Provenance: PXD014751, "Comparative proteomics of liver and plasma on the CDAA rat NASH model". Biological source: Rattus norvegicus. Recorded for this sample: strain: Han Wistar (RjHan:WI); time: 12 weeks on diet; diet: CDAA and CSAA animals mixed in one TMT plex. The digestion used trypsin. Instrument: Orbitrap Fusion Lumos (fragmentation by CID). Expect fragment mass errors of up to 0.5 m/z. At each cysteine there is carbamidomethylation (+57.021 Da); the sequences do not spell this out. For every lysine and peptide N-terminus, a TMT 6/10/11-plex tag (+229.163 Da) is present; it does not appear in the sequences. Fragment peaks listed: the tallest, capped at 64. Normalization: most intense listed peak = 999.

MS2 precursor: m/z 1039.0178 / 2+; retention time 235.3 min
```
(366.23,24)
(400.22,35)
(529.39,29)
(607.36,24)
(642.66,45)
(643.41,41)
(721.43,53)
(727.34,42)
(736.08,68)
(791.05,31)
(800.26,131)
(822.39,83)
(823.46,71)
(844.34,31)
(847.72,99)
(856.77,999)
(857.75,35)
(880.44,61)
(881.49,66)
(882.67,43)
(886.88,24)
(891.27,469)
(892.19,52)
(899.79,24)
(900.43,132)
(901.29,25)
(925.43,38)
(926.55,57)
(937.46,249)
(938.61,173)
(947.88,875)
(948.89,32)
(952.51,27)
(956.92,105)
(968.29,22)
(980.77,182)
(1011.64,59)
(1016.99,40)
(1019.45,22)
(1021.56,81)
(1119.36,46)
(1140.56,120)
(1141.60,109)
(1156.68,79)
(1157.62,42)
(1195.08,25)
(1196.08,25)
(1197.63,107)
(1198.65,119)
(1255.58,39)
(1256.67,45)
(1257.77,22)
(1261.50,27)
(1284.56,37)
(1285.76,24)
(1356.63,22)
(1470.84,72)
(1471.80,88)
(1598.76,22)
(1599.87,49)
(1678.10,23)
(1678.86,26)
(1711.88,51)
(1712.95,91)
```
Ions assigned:
- 366.23: y3 +SLF
- 607.36: y5 +QI
- 880.44: y8 +SGE
- 1140.56: y10 +PY
- 1255.58: y11 +D
- 1356.63: y12 +T
- 400.22: b2 +AV
- 721.43: b5 +TGY
- 822.39: b6 +T
- 937.46: b7 +D
- 1197.63: b9 +PY
- 1284.56: b10 +S
- 1598.76: b13 +GEQ
- 1711.88: b14 +I
- 1256.67: a10
- 938.61: b7 M+1
- 1141.60: y10 M+1
- 1285.76: b10 M+1
Best candidate: AVTGYTDPYSGEQISLF
Match confidence: fairly high, 90%
Formula: C92[13C]4H142N19[15N]O31
Precursor error: -2.1 ppm
Matched intensity: 21%
Backbone bonds with an ion: 9 of 16
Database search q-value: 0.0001
Protein's organism: Rattus norvegicus
Observed mass: 2076.021 Da
Residues the ladder does not order: A1-V2, T3-Y5, P8-Y9, G11-E12, S15-F17